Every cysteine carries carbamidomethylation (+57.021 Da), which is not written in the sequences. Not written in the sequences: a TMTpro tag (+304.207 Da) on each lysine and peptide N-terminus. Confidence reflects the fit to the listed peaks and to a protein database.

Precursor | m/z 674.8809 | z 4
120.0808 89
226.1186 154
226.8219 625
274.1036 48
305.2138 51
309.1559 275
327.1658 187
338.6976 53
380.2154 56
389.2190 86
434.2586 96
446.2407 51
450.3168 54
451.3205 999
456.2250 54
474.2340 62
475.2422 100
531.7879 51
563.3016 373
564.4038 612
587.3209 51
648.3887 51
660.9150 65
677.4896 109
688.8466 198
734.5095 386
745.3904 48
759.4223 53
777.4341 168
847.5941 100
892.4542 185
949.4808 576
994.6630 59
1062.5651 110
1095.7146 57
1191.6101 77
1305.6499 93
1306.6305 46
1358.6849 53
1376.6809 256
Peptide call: EEITDGLENAPQTFIGLLK [firm]
Calculated mass: 2695.4929 Da
Share of listed intensity explained: 79%
Bond coverage: 16 of 18
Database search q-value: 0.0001
Observed mass: 2695.494 Da
Peaks accounted for:
y(1): 451.32
y(2): 564.40
y(3): 677.49
y(4): 734.51
y(5): 847.59
y(6): 994.66
y(7): 1095.71
y(9)^2+: 660.92
b(1): 434.26
b(2): 563.30
b(4): 777.43
b(5): 892.45
b(6): 949.48
b(7): 1062.57
b(8): 1191.61
b(9): 1305.65
b(10): 1376.68
b(4)-H2O: 759.42
b(10)-H2O: 1358.68
a(3): 648.39
int(PQ): 226.12
int(TDG): 274.10
int(PQT-H2O): 309.16
int(PQT): 327.17
int(PQTF): 474.23
int(PQTFI): 587.32
immonium F: 120.08
intact tag: 305.21

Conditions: For digestion, trypsin was used. Acquired on Orbitrap Fusion Lumos.